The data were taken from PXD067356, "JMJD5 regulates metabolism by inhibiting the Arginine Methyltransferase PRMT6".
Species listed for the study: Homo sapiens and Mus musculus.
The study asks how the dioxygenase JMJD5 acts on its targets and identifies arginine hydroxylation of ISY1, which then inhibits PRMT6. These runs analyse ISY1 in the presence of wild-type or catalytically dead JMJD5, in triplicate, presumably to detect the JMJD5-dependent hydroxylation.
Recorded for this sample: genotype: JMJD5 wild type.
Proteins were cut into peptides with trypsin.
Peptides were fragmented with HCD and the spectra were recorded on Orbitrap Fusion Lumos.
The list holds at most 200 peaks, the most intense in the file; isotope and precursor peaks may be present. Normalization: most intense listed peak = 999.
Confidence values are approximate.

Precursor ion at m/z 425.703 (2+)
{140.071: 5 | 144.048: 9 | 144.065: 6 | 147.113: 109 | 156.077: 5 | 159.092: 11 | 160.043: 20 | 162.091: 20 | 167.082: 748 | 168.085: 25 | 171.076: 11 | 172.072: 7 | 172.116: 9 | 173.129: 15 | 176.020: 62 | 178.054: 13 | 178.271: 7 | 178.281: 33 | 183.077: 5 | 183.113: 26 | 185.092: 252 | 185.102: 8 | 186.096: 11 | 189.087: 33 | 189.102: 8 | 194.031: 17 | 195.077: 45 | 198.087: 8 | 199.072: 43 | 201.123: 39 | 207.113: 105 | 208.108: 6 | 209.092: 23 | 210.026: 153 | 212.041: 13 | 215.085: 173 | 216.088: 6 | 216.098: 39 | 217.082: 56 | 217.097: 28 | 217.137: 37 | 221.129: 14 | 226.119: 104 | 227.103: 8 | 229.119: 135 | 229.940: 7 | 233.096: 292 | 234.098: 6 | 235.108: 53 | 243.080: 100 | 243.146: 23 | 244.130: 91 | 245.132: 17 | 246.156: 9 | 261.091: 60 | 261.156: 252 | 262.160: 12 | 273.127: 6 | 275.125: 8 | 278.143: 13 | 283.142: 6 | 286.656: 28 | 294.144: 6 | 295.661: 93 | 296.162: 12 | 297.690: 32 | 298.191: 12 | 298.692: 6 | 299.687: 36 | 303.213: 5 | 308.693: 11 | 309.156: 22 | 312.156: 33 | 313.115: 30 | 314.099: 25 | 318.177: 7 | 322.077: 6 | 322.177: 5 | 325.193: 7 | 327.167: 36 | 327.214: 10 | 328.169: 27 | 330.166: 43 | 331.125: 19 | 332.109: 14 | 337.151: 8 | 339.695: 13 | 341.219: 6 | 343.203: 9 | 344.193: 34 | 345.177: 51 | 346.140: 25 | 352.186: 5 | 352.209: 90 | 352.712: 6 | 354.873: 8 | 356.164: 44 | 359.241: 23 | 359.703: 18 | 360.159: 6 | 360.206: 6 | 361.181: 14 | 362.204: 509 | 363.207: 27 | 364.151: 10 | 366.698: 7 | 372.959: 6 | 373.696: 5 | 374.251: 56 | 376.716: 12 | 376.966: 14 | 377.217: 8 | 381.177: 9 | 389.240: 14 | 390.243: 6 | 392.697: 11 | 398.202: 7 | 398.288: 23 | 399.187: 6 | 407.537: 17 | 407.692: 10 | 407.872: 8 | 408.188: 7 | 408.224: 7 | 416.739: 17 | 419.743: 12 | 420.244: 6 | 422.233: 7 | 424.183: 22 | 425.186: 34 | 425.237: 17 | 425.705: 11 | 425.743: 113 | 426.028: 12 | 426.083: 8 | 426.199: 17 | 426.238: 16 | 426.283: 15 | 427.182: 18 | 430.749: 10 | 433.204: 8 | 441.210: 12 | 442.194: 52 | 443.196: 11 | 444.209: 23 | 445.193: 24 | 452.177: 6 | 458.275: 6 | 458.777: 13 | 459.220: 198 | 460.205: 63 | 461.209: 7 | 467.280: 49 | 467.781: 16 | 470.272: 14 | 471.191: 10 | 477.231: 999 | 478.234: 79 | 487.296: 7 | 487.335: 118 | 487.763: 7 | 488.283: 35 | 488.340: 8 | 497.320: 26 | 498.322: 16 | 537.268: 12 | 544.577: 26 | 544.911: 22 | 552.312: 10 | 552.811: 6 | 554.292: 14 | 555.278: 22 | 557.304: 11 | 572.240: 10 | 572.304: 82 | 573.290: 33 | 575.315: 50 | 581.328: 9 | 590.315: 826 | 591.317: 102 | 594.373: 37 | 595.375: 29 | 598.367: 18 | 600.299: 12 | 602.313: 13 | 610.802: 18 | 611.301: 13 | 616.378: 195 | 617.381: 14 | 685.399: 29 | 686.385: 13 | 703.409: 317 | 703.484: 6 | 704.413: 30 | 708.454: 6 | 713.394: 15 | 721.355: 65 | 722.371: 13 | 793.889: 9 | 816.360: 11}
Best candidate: EMLDTNK
Probability correct: 0.99
Mods: none
Formula: C34H59N9O14S
Share of listed intensity explained: 51%
Backbone bonds with an ion: 6 of 6
Identified fragments: 147.11 is y1, 189.09 is int. DT-CO, 198.09 is int. TN-H2O, 199.07 is int. DT-H2O, 201.12 is int. LD-CO, 216.10 is int. TN, 217.08 is int. DT, 217.14 is int. ML-CO, 229.12 is int. LD, 233.10 is a2, 234.10 is a2+i, 243.08 is b2-H2O, 243.15 is y2-H2O, 244.13 is y2-NH3, 245.13 is int. ML, 261.09 is b2, 261.16 is y2, 262.16 is y2+i, 286.66 is y5-H2O^2, 295.66 is y5^2, 296.16 is y5^2+i, 312.16 is int. LDT-H2O, 313.12 is int. DTN-H2O, 330.17 is int. LDT, 331.13 is int. DTN, 344.19 is y3-H2O, 345.18 is y3-NH3, 356.16 is b3-H2O, 360.16 is int. MLD, 361.18 is y6^2, 362.20 is y3, 363.21 is y3+i, 425.71 is precursor^2, 444.21 is int. LDTN, 459.22 is y4-H2O, 460.21 is y4-NH3, 461.21 is int. MLDT, 471.19 is b4-H2O, 477.23 is y4, 478.23 is y4+i, 572.24 is b5-H2O, 572.30 is y5-H2O, 573.29 is y5-NH3, 590.32 is y5, 591.32 is y5+i, 721.36 is y6
Further peaks fit a co-eluting peptide: FSELARK (2+, m/z 425.74): 235.11 is b2, 303.21 is y2, 364.15 is b3, 374.25 is y3, 487.34 is y4, 616.38 is y5, 703.41 is y6